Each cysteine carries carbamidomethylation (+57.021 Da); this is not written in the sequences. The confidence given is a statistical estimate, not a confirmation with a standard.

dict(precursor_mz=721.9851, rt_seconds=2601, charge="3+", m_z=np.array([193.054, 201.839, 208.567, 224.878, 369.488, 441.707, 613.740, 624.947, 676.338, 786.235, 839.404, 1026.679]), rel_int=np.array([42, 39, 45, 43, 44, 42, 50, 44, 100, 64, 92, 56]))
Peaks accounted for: y6 (676.34) | y7 +Y (839.40) | b11(2+) (613.74)
First choice: NSQCHNYAGGHVYPGEAFR
Estimated confidence: uncertain
Lower-ranked matches: -

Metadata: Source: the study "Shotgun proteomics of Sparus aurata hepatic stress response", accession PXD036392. Origin (species): Sparus aurata. Sample details: material: liver; trial: overcrowding; time: 54 days. Proteolysis: trypsin. Tandem mass spectra were obtained on Q Exactive.